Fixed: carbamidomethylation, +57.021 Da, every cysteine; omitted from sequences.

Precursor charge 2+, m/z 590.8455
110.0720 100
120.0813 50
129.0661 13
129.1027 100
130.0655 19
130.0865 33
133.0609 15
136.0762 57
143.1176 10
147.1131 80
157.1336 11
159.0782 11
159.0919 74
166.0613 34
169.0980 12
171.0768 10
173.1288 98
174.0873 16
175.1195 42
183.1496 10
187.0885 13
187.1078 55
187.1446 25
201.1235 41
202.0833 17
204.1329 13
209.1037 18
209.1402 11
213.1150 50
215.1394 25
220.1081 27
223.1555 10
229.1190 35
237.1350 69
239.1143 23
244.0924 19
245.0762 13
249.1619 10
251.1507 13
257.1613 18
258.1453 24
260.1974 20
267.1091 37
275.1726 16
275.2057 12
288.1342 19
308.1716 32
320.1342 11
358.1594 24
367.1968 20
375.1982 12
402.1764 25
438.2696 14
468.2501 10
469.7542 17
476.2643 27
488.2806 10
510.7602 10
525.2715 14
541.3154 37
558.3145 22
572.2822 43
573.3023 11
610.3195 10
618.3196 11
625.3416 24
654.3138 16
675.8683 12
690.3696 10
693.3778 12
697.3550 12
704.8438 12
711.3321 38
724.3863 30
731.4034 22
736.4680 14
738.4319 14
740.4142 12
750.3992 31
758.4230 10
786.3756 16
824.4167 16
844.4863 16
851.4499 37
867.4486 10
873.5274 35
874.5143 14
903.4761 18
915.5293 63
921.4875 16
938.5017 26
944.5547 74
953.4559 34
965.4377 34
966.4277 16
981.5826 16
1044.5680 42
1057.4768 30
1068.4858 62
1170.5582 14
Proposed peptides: {"VHAHIISYLK": "high, 99%"}
Mods: none; Theoretical neutral mass: 1179.6764 Da; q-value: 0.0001; Observed mass: 1179.676 Da
Identified fragments: y1 = 147.11, y2 = 260.20, y6 = 736.47, y7 = 873.53, y8 = 944.55, y9^2+ = 541.32, b2 = 237.14, b3 = 308.17, b5 = 558.31, b7 = 758.42, b8 = 921.49, y1-H2O = 129.10, y1-NH3 = 130.09, b7-H2O = 740.41, b8-H2O = 903.48, a2 = 209.14, imm(H) = 110.07, imm(Y) = 136.08
Probable co-eluting peptide: IDEINETYGK (2+), giving y2 = 204.13, b2 = 229.12, b3 = 358.16, y3 = 367.20, y6 = 711.33, y7 = 824.42, y8 = 953.46, y9 = 1068.49

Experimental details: The sample under study is from Danio rerio. Sample details: material: gastrointestinal tract. Digested with trypsin. Mass spectrometer: Q Exactive HF. Fragmentation method: HCD.